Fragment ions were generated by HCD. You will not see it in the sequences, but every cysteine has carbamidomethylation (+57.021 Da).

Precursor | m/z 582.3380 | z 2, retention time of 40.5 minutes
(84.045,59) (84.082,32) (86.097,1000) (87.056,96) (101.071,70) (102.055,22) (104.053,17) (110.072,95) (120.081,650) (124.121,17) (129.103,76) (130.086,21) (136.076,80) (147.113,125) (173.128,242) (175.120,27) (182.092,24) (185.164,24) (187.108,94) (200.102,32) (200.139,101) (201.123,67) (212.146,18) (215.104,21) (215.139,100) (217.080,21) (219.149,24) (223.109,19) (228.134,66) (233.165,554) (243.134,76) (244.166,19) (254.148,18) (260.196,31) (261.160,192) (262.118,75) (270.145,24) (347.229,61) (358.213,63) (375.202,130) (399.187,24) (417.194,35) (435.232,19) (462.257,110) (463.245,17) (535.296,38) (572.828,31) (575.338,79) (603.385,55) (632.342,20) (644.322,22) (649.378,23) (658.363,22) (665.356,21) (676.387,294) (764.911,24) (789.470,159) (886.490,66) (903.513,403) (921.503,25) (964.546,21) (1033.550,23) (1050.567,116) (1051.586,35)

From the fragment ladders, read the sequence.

The precursor ion (m/z 582.3380, charge 2+) has a neutral mass of 1162.661 Da.

For the y series, read from the C-terminus and start from water plus a proton (19.018):
y1 147.113: +128.095 = K
y2 260.196: +113.083 = L/I
y3 347.229: +87.033 = S
y4 462.257: +115.028 = D
y5 575.338: +113.081 = L/I
y6 676.387: +101.049 = T
y7 789.470: +113.083 = L/I
y8 903.513: +114.043 = N
Difference between MH+ and the last y ion: 260.16 = a gap (could be F + L/I, in either order)

The b series goes from the N-terminus, and its starting value is a proton (1.007):
b2 261.160: +260.153 = a gap (could be F + L/I, in either order)
b3 375.202: +114.042 = N

Partial sequence: [gap 260.153]NLTLDSLK. L stands for leucine or isoleucine, which have the same mass.

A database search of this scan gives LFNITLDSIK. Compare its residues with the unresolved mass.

Gap 260.153 -> LF (260.152)
The whole peptide comes to 1162.660 Da, against 1162.661 measured.

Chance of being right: 0.99
Ion assignments: 86.097 -> Imm-L/I; 120.081 -> Imm-F; 233.165 -> a2; 903.513 -> y8; 676.387 -> y6; 173.128 -> SI-CO internal; 261.160 -> b2; 789.470 -> y7; 375.202 -> b3; 147.113 -> y1; 462.257 -> y4; 200.139 -> NI-CO internal; 215.139 -> IT internal; 87.056 -> Imm-N; 575.338 -> y5; 129.103 -> y1-H2O; 262.118 -> FN internal; 201.123 -> SI internal; 886.490 -> y8-NH3; 228.134 -> NI internal; 347.229 -> y3; 417.194 -> TLDS internal; 84.082 -> Imm-K-NH3; 260.196 -> y2; 1033.550 -> y9-NH3; 130.086 -> y1-NH3